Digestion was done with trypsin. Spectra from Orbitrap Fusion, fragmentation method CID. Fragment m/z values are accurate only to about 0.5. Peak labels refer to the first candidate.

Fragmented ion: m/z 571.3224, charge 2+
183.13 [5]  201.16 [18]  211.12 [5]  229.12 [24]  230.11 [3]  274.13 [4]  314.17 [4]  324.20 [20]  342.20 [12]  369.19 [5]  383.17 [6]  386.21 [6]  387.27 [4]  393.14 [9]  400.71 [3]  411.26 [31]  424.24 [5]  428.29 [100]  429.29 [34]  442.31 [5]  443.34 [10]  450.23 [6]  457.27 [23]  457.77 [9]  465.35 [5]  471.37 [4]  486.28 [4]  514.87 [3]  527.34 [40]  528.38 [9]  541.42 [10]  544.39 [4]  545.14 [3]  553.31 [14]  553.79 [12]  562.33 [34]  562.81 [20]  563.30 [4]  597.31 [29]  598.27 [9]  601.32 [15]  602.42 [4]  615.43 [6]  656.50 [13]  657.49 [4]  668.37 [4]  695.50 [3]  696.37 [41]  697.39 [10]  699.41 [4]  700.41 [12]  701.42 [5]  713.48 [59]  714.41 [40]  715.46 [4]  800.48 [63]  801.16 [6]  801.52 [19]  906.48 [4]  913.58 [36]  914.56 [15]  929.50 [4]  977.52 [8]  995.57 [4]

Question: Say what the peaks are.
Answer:
428.29,y4
527.34,y5
656.50,y6
713.48,y7
800.48,y8
913.58,y9
457.27,y9 2+
229.12,b2
342.20,b3
486.28,b5
615.43,b6
695.50,y7-H2O
211.12,b2-H2O
324.20,b3-H2O
411.26,b4-H2O
597.31,b6-H2O
696.37,b7-H2O
906.48,b9-H2O
977.52,b10-H2O
201.16,a2 or y2-NH3
562.33,precursor-H2O 2+
528.38,y5 13C
598.27,b6-H2O 13C
657.49,y6 13C
697.39,b7-H2O 13C
914.56,y9 13C

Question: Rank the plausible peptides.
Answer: EVLSGEVPLAK (confidence 99%)

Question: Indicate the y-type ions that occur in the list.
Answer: y4, y5, y6, y7, y8 and y9.

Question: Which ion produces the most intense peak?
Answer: m/z 428.29 is labelled y4, which refers to the last 4 residues (PLAK), charge 1+.